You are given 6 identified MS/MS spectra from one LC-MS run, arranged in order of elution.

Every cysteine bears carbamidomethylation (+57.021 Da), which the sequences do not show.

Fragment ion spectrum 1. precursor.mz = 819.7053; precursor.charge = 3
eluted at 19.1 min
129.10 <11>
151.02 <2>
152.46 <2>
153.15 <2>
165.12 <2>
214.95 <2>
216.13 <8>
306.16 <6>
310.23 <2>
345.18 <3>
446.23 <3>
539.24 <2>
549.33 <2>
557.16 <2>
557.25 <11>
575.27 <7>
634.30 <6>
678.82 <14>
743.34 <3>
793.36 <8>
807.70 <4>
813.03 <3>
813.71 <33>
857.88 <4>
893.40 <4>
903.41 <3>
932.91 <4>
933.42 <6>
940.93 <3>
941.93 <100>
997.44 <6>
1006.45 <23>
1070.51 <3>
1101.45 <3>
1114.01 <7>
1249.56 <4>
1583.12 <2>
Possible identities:
* ETSKEPAEGGDGSHRLGDAQEMR - 0.90
Modifications: none | Matched intensity: 84%
Matched peaks: {"306.16": "y2", "634.30": "y5", "678.82": "y12^2+", "793.36": "y15^2+", "857.88": "y16^2+", "893.40": "y17^2+", "941.93": "y18^2+", "1006.45": "y19^2+", "1070.51": "y20^2+", "1114.01": "y21^2+", "446.23": "b4", "575.27": "b5", "1101.45": "b11", "932.91": "y18-18^2+", "933.42": "y18-17^2+", "997.44": "y19-18^2+", "557.25": "b5-18", "903.41": "b18-18^2+", "813.71": "parent-18^3+", "216.13": "internal-SK", "345.18": "internal-SKE"}

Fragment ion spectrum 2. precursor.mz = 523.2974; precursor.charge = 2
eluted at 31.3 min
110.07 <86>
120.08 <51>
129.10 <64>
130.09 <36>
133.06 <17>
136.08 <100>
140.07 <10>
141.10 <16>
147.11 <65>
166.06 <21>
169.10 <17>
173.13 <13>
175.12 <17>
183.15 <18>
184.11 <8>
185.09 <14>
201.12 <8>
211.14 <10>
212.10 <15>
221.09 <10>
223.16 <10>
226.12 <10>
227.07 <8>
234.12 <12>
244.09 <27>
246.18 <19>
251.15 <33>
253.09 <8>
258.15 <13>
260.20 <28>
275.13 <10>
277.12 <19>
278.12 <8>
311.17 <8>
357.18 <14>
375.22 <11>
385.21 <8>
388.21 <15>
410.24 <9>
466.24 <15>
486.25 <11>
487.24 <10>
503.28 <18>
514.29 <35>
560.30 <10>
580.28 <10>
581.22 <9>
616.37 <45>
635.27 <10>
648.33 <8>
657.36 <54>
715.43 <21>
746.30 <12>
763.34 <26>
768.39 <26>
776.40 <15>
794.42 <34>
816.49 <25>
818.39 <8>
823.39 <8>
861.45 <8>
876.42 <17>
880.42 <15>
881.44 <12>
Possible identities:
* QTTVIQDLK - 0.99
Modifications: none | Matched intensity: 31%
Matched peaks: {"147.11": "y1", "260.20": "y2", "375.22": "y3", "503.28": "y4", "616.37": "y5", "715.43": "y6", "816.49": "y7", "129.10": "y1-18", "130.09": "y1-17", "486.25": "y4-17", "212.10": "b2-18", "768.39": "b7-18", "514.29": "parent-18^2+", "357.18": "internal-IQD"}

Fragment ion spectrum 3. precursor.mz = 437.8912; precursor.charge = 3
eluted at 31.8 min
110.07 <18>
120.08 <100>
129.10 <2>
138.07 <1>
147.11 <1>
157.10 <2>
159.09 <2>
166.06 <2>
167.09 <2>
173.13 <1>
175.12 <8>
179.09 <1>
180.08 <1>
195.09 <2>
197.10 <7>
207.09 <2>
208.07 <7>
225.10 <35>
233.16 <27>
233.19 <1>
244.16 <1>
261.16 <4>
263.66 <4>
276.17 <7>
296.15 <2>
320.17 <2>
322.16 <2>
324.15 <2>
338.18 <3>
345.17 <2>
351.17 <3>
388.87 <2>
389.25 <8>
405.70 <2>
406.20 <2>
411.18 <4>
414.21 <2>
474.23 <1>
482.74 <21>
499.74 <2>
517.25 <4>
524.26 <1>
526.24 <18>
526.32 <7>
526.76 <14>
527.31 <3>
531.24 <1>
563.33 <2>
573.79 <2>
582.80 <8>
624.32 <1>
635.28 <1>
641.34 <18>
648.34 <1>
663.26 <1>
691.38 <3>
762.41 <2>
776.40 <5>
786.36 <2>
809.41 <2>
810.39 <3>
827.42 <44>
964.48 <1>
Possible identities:
* FLSHWDHITR - 0.99
Modifications: none | Matched intensity: 80%
Matched peaks: {"175.12": "y1", "276.17": "y2", "389.25": "y3", "263.66": "y4^2+", "641.34": "y5", "827.42": "y6", "414.21": "y6^2+", "964.48": "y7", "482.74": "y7^2+", "322.16": "y7^3+", "351.17": "y8^3+", "582.80": "y9^2+", "388.87": "y9^3+", "261.16": "b2", "786.36": "b6", "624.32": "y5-17", "809.41": "y6-18", "810.39": "y6-17", "405.70": "y6-17^2+", "517.25": "y8-18^2+", "573.79": "y9-18^2+", "233.16": "a2", "197.10": "internal-SH-28", "207.09": "internal-SH-18", "225.10": "internal-SH", "296.15": "internal-HW-28", "320.17": "internal-LSH-18", "324.15": "internal-HW", "338.18": "internal-LSH", "411.18": "internal-SHW", "524.26": "internal-LSHW", "110.07": "H immonium", "120.08": "F immonium", "159.09": "W immonium", "406.20": "y6-17^2+ isotope"}

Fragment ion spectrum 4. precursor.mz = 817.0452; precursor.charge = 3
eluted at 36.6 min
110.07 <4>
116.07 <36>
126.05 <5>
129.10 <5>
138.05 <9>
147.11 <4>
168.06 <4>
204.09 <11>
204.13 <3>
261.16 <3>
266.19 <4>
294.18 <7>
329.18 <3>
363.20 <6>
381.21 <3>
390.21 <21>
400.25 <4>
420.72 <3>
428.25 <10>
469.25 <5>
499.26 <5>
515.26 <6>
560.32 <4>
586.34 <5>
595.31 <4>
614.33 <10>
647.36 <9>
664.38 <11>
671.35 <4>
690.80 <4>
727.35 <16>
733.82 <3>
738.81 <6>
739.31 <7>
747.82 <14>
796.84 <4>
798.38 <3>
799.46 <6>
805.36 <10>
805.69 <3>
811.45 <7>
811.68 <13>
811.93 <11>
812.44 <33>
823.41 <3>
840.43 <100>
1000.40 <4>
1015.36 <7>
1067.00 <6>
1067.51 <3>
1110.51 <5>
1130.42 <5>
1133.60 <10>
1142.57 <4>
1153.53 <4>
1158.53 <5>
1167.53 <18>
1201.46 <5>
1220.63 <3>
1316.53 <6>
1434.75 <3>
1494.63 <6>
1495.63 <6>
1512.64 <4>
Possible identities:
* RLNDNGGLPPVSVDTEESHDSNP - 0.99
Modifications: none | Matched intensity: 56%
Matched peaks: {"116.07": "y1", "1130.42": "y10", "1316.53": "y12", "1512.64": "y14", "499.26": "b4", "727.35": "b7", "840.43": "b8", "420.72": "b8^2+", "469.25": "b9^2+", "1133.60": "b11", "1220.63": "b12", "1067.00": "b20^2+", "1110.51": "b21^2+", "1167.53": "b22^2+", "1494.63": "y14-18", "1495.63": "y14-17", "747.82": "y14-18^2+", "796.84": "y15-17^2+", "823.41": "b8-17", "1158.53": "b22-18^2+", "812.44": "a8", "294.18": "internal-PPV", "381.21": "internal-PPVS", "595.31": "internal-PPVSVD", "110.07": "H immonium"}

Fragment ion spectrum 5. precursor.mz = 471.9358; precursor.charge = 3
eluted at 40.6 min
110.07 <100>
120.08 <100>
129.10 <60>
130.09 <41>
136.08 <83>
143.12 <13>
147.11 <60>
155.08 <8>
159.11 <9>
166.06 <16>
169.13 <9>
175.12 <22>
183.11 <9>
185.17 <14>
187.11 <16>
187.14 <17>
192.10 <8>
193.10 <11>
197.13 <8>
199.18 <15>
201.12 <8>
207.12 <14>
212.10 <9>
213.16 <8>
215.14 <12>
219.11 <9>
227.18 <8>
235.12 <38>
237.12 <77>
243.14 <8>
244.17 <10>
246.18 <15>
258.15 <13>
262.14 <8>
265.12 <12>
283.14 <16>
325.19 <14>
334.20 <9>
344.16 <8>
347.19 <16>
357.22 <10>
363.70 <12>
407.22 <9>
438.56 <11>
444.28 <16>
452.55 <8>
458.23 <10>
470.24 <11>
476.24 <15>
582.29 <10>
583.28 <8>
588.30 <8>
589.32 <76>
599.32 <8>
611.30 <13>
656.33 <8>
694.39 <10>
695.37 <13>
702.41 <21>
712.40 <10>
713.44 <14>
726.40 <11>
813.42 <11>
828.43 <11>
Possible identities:
* QKVENLLLEAEK - 0.99
Modifications: none | Matched intensity: 37%
Matched peaks: {"147.11": "y1", "347.19": "y3", "476.24": "y4", "589.32": "y5", "702.41": "y6", "243.14": "b4^2+", "599.32": "b5", "712.40": "b6", "129.10": "y1-18", "130.09": "y1-17", "258.15": "y2-18", "458.23": "y4-18", "120.08": "b2-18^2+", "582.29": "b5-17", "694.39": "b6-18", "695.37": "b6-17"}

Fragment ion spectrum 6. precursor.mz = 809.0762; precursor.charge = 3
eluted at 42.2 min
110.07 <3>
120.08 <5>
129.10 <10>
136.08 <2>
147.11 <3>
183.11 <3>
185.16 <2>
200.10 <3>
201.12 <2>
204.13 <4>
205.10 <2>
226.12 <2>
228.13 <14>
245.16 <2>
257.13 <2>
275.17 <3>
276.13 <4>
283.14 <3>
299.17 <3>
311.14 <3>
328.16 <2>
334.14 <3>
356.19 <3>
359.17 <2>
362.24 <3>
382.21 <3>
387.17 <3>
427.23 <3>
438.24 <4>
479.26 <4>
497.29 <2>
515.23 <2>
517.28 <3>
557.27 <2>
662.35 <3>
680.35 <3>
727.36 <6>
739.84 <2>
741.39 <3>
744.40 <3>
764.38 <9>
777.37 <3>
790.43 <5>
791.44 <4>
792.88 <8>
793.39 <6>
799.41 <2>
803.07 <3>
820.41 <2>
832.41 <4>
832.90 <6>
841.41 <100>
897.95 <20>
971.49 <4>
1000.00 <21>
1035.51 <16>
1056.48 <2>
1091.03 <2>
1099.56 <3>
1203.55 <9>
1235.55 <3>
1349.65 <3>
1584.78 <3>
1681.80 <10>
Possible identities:
* GAVQAGFLPGPAGVPREGSGTGEEGK - 0.90
Modifications: none | Matched intensity: 75%
Matched peaks: {"147.11": "y1", "204.13": "y2", "1203.55": "y12", "764.38": "y16^2+", "1584.78": "y17", "792.88": "y17^2+", "1681.80": "y18", "841.41": "y18^2+", "897.95": "y19^2+", "971.49": "y20^2+", "1000.00": "y21^2+", "1035.51": "y22^2+", "1099.56": "y23^2+", "228.13": "b3", "356.19": "b4", "427.23": "b5", "744.40": "b8", "129.10": "y1-18", "832.41": "y18-18^2+", "832.90": "y18-17^2+", "1091.03": "y23-17^2+", "803.07": "parent-18^3+", "200.10": "internal-QA", "205.10": "internal-GF", "226.12": "internal-GPA", "257.13": "internal-QAG", "276.13": "internal-AGF", "283.14": "internal-GPAG", "299.17": "internal-AVQ", "479.26": "internal-PGPAGV", "120.08": "F immonium"}

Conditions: The study's record names Homo sapiens and Mus musculus. Sample conditions: strain: C57BL/6; material: cerebellum; genotype: wild type; extract: whole tissue lysate (8 M urea); method: Orbitrap Exploris 480. Digestion: trypsin. Fragmentation = HCD.